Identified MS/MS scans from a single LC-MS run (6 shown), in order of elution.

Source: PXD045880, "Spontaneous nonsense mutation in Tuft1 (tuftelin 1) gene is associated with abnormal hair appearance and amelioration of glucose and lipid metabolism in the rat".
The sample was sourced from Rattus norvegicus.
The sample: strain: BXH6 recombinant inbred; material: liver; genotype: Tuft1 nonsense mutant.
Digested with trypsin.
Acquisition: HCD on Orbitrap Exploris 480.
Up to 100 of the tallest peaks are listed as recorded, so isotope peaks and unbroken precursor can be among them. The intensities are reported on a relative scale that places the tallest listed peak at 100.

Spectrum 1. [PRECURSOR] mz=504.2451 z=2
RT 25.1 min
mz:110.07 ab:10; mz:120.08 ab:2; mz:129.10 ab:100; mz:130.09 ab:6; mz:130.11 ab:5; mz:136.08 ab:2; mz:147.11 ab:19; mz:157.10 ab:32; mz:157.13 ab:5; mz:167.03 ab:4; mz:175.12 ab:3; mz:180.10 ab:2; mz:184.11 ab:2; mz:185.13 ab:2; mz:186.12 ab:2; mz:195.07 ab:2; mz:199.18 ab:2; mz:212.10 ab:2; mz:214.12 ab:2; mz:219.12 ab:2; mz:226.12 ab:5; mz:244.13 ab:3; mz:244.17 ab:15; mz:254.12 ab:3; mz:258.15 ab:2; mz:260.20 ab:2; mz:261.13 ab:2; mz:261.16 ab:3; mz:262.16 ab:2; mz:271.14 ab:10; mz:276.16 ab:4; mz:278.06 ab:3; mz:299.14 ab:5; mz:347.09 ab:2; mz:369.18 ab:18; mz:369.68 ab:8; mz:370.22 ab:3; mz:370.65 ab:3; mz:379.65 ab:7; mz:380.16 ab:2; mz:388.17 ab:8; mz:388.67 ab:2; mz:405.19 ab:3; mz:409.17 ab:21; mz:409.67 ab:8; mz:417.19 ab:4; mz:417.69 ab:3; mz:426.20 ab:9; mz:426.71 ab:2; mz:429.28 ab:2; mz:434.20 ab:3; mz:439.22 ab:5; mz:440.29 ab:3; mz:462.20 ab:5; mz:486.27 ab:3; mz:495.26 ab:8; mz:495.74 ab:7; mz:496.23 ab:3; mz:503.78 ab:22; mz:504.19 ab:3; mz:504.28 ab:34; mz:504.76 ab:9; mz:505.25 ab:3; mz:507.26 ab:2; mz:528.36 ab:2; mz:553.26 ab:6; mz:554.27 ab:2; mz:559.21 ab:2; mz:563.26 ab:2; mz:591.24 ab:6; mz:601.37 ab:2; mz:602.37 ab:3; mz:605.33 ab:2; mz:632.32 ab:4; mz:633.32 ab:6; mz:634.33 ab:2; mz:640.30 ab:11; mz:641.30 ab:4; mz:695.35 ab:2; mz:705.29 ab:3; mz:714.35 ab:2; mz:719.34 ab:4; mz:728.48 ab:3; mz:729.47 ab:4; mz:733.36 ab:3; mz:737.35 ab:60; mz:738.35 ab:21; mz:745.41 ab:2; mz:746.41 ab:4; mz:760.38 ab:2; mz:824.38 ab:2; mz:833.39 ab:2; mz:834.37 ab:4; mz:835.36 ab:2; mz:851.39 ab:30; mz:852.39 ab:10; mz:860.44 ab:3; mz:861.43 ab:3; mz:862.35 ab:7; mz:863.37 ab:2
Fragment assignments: 147.11 is y1 +K | 276.16 is y2 +E | 439.22 is y3 +Y | 553.26 is y4 +N | 640.30 is y5 +S | 737.35 is y6 +P | 369.18 is y6²⁺ | 851.39 is y7 +N | 426.20 is y7²⁺ | 157.10 is b2 +GV | 271.14 is b3 +N | 130.09 is y1-NH3 | 258.15 is y2-H2O | 719.34 is y6-H2O | 833.39 is y7-H2O | 834.37 is y7-NH3 | 417.19 is y7-H2O²⁺ | 254.12 is b3-NH3 | 129.10 is a2 | 184.11 is internal NP-CO | 186.12 is internal VN-CO | 212.10 is internal NP | 214.12 is internal VN | 299.14 is internal NPS | 462.20 is internal PSNY | 591.24 is internal PSNYE | 136.08 is Y immonium | 130.11 is a2 13C | 369.68 is y6²⁺ 13C | 417.69 is y7-H2O²⁺ 13C | 426.71 is y7²⁺ 13C | 554.27 is y4 13C | 641.30 is y5 13C | 738.35 is y6 13C | 852.39 is y7 13C
Call: GVNPSNYEK, 99%
Chemical formula: C43H66N12O16 | Calculated mass: 1006.4720 Da | Protein's organism: Rattus norvegicus

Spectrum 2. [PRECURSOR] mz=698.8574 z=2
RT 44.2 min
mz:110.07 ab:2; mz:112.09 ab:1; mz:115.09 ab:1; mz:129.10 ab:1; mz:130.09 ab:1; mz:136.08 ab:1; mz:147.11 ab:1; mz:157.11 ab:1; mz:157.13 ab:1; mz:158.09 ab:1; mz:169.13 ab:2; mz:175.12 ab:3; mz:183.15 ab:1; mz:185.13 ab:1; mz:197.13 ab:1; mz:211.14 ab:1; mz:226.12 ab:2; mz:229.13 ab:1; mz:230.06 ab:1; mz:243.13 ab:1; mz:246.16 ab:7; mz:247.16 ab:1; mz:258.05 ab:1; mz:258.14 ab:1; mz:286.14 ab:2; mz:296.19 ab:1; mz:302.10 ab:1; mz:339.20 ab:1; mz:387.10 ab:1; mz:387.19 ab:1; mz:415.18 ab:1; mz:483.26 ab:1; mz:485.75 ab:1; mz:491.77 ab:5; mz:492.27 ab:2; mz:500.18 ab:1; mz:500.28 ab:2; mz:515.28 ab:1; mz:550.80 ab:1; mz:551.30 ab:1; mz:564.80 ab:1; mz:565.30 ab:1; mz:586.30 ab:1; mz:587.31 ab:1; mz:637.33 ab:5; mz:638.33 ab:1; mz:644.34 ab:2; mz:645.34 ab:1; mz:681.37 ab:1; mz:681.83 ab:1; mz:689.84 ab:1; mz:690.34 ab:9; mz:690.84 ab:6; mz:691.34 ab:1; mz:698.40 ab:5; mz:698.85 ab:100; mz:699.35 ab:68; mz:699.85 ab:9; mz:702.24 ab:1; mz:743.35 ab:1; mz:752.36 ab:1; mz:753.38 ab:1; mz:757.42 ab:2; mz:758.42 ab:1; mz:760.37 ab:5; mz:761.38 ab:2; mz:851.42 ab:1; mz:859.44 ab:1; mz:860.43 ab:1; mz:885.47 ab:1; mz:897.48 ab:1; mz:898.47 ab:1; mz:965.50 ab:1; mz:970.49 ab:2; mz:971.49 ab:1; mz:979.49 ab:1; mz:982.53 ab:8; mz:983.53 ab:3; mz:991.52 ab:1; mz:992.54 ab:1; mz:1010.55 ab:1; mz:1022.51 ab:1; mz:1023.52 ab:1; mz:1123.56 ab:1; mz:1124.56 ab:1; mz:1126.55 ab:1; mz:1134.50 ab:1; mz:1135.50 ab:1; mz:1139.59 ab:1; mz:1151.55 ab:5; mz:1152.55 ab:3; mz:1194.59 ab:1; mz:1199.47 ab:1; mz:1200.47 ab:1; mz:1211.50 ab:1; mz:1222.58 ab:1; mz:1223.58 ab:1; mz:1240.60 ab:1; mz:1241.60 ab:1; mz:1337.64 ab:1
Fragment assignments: 175.12 is y1 +R | 246.16 is y2 +A | 637.33 is y5 +VYE | 752.36 is y6 +D | 851.42 is y7 +V | 979.49 is y8 +Q | 1126.55 is y9 +F | 1240.60 is y10 +N | 760.37 is b6 | 859.44 is b7 +V | 1022.51 is b8 +Y | 1151.55 is b9 +E | 1222.58 is b10 +A | 157.11 is y1-H2O | 158.09 is y1-NH3 | 229.13 is y2-NH3 | 743.35 is b6-NH3 | 1194.59 is a10 | 690.34 is prec-NH3²⁺ | 698.85 is prec²⁺ | 112.09 is R-NH3 immonium | 136.08 is Y immonium | 247.16 is y2 13C | 638.33 is y5 13C | 690.84 is prec-NH3²⁺ 13C | 691.34 is prec-NH3²⁺ 13C2 | 699.35 is prec²⁺ 13C | 699.85 is prec²⁺ 13C2 | 761.38 is b6 13C | 1023.52 is b8 13C | 1152.55 is b9 13C | 1223.58 is b10 13C | 1241.60 is y10 13C
Call: RNFQVDVYEAR, 99%
Chemical formula: C61H93N19O19 | Calculated mass: 1395.6895 Da | Protein's organism: Rattus norvegicus

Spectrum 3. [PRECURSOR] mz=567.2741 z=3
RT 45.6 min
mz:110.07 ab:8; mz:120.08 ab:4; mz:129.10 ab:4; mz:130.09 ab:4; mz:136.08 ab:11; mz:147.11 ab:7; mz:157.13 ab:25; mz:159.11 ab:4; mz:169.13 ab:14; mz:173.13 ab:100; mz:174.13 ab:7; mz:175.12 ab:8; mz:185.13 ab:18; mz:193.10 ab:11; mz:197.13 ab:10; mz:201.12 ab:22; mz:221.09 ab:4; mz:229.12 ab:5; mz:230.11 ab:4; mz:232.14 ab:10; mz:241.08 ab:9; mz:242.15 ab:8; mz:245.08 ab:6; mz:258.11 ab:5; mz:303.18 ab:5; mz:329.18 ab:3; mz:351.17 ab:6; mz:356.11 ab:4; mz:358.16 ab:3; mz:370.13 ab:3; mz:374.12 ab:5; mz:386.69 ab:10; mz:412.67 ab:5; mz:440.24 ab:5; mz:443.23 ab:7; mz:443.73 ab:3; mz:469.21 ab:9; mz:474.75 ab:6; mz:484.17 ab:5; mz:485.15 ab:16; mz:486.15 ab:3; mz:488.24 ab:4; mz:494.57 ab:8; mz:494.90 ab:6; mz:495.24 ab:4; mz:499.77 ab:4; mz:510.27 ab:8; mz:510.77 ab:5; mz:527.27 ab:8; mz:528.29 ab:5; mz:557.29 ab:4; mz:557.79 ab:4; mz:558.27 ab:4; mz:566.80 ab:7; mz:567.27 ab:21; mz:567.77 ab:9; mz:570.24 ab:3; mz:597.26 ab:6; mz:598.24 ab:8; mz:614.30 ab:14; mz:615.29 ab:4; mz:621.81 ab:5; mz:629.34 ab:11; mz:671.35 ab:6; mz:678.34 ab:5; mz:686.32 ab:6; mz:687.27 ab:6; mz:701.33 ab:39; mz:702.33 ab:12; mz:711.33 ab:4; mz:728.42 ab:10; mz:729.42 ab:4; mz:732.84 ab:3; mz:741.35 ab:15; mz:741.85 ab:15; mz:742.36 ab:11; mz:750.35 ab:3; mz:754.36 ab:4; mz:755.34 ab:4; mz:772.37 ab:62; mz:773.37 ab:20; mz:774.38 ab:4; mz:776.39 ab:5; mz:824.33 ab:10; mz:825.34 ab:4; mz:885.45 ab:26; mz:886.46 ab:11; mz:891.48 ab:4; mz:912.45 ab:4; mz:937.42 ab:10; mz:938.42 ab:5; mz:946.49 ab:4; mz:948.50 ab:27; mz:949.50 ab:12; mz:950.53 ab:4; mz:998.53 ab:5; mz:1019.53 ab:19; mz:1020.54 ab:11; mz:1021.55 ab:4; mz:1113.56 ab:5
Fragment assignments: 175.12 is y1 +R | 303.18 is y2 +Q | 440.24 is y3 +H | 527.27 is y4 +S | 614.30 is y5 +S | 701.33 is y6 +S | 351.17 is y6²⁺ | 772.37 is y7 +A | 386.69 is y7²⁺ | 885.45 is y8 +L | 443.23 is y8²⁺ | 998.53 is y9 +L | 499.77 is y9²⁺ | 1113.56 is y10 +D | 557.29 is y10²⁺ | 621.81 is y11²⁺ +E | 686.32 is y12²⁺ +E | 750.35 is y13²⁺ +Q | 201.12 is b2 +SL | 329.18 is b3 +Q | 754.36 is y7-H2O | 755.34 is y7-NH3 | 741.35 is y13-H2O²⁺ | 741.85 is y13-NH3²⁺ | 570.24 is b5-NH3 | 173.13 is a2 | 157.13 is internal LA-CO | 185.13 is internal LA | 229.12 is internal DL | 230.11 is internal QE-CO | 242.15 is internal LQ | 245.08 is internal ED | 258.11 is internal QE | 356.11 is internal EED-H2O | 358.16 is internal EDL | 374.12 is internal EED | 110.07 is H immonium | 174.13 is a2 13C | 443.73 is y8²⁺ 13C | 557.79 is y10²⁺ 13C | 702.33 is y6 13C | 742.36 is y13-NH3²⁺ 13C | 773.37 is y7 13C | 774.38 is y7 13C2 | 886.46 is y8 13C
Call: SLQEEDLLASSSHQR, 90%
Chemical formula: C69H114N22O28 | Calculated mass: 1698.8173 Da

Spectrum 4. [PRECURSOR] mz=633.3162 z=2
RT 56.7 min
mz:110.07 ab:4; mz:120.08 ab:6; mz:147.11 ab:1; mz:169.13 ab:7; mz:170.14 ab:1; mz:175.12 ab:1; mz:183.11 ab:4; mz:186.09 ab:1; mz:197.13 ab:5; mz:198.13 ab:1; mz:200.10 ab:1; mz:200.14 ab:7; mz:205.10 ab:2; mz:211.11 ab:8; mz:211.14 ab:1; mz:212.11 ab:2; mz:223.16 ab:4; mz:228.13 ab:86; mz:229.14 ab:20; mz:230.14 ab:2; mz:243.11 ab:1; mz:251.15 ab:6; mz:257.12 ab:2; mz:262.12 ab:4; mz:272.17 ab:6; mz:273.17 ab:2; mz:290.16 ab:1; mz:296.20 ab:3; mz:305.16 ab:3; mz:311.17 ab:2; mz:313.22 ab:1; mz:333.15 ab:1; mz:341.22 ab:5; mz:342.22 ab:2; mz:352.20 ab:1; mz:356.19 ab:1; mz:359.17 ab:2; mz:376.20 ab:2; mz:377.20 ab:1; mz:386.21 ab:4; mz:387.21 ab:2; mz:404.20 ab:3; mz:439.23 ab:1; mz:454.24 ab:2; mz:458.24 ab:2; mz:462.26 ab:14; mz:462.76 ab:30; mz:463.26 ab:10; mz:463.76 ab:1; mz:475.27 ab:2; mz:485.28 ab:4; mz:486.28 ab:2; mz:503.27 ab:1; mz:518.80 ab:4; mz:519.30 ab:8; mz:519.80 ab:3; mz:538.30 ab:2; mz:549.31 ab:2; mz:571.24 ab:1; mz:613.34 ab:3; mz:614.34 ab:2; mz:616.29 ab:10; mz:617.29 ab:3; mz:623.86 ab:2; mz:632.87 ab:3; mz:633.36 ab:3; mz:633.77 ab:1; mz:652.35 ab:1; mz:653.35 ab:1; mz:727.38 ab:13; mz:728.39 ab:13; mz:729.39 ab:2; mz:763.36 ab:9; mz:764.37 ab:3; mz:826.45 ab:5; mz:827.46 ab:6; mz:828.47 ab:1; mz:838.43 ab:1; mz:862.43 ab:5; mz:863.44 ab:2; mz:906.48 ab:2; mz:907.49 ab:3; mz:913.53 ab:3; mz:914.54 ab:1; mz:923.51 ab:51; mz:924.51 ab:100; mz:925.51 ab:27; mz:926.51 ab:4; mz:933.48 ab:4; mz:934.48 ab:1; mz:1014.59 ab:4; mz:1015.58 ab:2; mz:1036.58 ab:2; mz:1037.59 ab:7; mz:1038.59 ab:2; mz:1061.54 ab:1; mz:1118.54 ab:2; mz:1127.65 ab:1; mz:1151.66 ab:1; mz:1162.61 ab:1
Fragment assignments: 147.11 is y1 +K | 616.29 is y5 | 763.36 is y6 +F | 862.43 is y7 +V | 933.48 is y8 +A | 1061.54 is y10 +GA | 1118.54 is y11 +G | 205.10 is b2 +FG | 262.12 is b3 +G | 333.15 is b4 +A | 404.20 is b5 +A | 503.27 is b6 +V | 458.24 is y8-H2O²⁺ | 305.16 is a4 | 376.20 is a5 | 475.27 is a6 | 120.08 is F immonium | 764.37 is y6 13C | 934.48 is y8 13C
Call: FGGAAVFPDQEK, 90%
Chemical formula: C58H84N14O18 | Calculated mass: 1264.6088 Da | Protein's organism: Rattus norvegicus
Likely co-fragmented peptide: LNIPVNQVNPR/2 at m/z 632.36, with 175.12 is y1 | 228.13 is b2 | 272.17 is y2 | 341.22 is b3 | 386.21 is y3 | 485.28 is y4 | 613.34 is y5 | 727.38 is y6 | 826.45 is y7 | 923.51 is y8 | 1036.58 is y9

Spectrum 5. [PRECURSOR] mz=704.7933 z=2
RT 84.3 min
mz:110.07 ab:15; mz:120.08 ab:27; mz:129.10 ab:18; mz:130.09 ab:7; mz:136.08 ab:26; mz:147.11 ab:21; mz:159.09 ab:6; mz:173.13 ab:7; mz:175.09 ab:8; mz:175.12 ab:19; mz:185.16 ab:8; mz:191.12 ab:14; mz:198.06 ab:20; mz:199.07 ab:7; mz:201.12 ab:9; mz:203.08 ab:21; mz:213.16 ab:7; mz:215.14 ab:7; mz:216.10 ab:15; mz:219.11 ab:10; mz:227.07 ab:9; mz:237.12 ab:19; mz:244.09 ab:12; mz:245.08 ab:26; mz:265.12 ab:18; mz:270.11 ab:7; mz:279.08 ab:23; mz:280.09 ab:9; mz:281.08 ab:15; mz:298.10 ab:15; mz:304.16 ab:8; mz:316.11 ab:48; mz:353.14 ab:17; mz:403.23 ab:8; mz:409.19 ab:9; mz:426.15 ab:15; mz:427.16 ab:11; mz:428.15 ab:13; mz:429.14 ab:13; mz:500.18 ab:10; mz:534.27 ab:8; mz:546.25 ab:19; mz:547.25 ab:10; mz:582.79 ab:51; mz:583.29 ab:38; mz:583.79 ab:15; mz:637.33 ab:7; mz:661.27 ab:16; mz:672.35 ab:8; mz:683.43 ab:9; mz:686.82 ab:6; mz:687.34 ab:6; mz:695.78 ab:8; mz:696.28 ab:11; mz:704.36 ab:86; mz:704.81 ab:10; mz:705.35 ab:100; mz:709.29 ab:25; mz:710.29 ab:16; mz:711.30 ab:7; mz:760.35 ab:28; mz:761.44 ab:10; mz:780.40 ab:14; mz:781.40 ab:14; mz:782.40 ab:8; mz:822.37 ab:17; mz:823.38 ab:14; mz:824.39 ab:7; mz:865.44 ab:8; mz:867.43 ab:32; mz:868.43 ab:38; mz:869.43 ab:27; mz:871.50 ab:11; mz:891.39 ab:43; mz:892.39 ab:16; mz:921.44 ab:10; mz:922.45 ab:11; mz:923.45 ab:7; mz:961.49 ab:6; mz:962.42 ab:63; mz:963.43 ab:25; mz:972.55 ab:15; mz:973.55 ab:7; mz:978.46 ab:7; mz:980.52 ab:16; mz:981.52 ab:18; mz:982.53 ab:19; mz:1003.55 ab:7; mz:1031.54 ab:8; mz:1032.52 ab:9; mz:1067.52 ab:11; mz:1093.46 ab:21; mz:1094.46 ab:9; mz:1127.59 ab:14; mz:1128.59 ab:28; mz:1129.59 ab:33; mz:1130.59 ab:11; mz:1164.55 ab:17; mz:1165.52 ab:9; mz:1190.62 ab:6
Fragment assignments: 147.11 is y1 +K | 409.19 is y3 +C[Methylthio]L | 546.25 is y4 +H | 661.27 is y5 +D | 760.35 is y6 +V | 891.39 is y7 +M | 962.42 is y8 +A | 1093.46 is y9 +M | 245.08 is b2 +ED | 316.11 is b3 +A | 129.10 is y1-H2O | 130.09 is y1-NH3 | 227.07 is b2-H2O | 298.10 is b3-H2O | 429.14 is b4-H2O | 500.18 is b5-H2O | 695.78 is prec-H2O²⁺ | 696.28 is prec-NH3²⁺ | 110.07 is H immonium | 892.39 is y7 13C | 963.43 is y8 13C | 1094.46 is y9 13C
Call: EDAMAMVDHC[Methylthio]LK, 99%
Chemical formula: C56H93N15O19S4 | Calculated mass: 1407.5655 Da | Protein's organism: Rattus norvegicus
Likely co-fragmented peptide: M[Oxidation]MFLSSATAFQR/2 at m/z 703.34, with 175.12 is y1 | 279.08 is b2 | 426.15 is b3 | 780.40 is y7 | 867.43 is y8 | 980.52 is y9 | 1127.59 is y10

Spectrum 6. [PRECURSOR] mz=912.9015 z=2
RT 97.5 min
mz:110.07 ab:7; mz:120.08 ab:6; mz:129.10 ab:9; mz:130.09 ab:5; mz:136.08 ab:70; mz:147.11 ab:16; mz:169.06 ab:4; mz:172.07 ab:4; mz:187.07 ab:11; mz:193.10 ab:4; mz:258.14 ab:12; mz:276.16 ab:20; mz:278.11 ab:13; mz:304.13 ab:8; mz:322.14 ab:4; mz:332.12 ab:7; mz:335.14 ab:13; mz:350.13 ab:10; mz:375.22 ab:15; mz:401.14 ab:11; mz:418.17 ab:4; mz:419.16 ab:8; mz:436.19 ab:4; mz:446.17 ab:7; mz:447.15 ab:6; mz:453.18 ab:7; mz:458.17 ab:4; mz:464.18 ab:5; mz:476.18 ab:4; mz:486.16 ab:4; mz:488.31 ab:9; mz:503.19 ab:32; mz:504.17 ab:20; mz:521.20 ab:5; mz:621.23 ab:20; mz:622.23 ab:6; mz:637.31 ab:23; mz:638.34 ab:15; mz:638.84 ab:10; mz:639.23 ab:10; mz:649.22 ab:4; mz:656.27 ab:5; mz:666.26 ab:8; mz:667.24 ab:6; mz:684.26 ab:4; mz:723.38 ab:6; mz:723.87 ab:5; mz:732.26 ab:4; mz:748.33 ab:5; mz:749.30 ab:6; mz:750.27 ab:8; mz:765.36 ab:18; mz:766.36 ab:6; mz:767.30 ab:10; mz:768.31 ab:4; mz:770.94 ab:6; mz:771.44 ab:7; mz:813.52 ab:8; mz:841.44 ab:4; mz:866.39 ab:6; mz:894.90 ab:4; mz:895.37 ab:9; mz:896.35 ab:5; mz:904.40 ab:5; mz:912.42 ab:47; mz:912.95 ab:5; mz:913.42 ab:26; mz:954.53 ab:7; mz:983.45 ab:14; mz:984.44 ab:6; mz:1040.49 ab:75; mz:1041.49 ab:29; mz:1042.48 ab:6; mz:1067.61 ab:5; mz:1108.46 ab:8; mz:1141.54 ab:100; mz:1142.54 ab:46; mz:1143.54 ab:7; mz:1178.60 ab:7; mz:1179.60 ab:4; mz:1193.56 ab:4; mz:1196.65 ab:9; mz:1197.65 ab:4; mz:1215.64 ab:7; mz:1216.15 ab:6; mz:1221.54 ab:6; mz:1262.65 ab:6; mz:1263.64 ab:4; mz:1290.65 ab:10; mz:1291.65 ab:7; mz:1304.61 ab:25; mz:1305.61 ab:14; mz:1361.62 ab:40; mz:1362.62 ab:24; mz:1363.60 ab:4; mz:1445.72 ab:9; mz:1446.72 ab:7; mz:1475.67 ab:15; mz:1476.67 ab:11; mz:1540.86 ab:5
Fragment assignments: 147.11 is y1 +K | 276.16 is y2 +E | 375.22 is y3 +V | 488.31 is y4 +L | 637.31 is y5 +C[Methylthio] | 765.36 is y6 +Q | 1040.49 is y9 +GAF | 1141.54 is y10 +T | 1304.61 is y11 +Y | 1361.62 is y12 +G | 1475.67 is y13 +N | 187.07 is b2 +EG | 350.13 is b3 +Y | 464.18 is b4 +N | 521.20 is b5 +G | 684.26 is b6 +Y | 129.10 is y1-H2O | 130.09 is y1-NH3 | 258.14 is y2-H2O | 748.33 is y6-NH3 | 169.06 is b2-H2O | 332.12 is b3-H2O | 446.17 is b4-H2O | 447.15 is b4-NH3 | 503.19 is b5-H2O | 504.17 is b5-NH3 | 666.26 is b6-H2O | 667.24 is b6-NH3 | 767.30 is b7-H2O | 322.14 is a3 | 656.27 is a6 | 172.07 is internal NG | 278.11 is internal YN | 335.14 is internal GYN | 120.08 is F immonium | 136.08 is Y immonium | 766.36 is y6 13C | 768.31 is b7-H2O 13C | 1041.49 is y9 13C | 1142.54 is y10 13C | 1305.61 is y11 13C | 1362.62 is y12 13C | 1476.67 is y13 13C
Call: EGYNGYTGAFQC[Methylthio]LVEK, 99%
Chemical formula: C80H117N19O26S2 | Calculated mass: 1823.7859 Da